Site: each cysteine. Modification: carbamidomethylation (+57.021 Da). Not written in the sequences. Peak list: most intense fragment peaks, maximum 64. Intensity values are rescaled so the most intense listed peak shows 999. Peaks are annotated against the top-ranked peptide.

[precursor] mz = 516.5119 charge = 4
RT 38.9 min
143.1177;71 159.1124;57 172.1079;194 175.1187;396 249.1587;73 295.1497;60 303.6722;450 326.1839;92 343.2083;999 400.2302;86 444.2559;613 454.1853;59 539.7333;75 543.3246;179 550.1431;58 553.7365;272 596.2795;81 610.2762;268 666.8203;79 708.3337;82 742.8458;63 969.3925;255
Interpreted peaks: 343.2083 [y3], 444.2559 [y4], 175.1187 [y1], 553.7365 [b10^2], 610.2762 [b11^2], 969.3925 [b9], 172.1079 [y3^2], 543.3246 [y5], 326.1839 [y3-NH3], 708.3337 [b13-H2O^2], 666.8203 [b12^2], 454.1853 [b5]
Top hit: GAGHMSQYHHLLTSVTPAR (prob. 99%)
Theoretical neutral mass: 2062.0167 Da; Intensity explained: 76%; Backbone bonds with an ion: 9 of 18; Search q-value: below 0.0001; Precursor neutral mass: 2062.018 Da; Order taken from the database: G1-M5, S6-H9, T13-S14, P17-A18

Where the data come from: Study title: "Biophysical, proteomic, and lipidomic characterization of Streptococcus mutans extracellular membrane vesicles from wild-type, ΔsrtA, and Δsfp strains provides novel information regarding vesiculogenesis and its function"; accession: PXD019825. Taxonomy: Streptococcus mutans serotype C. Experimental condition: material: cytoplasmic membrane; medium: Terleckyj defined medium; genotype: wild type. Protein cleavage by trypsin. Note that the instrument was Q Exactive HF.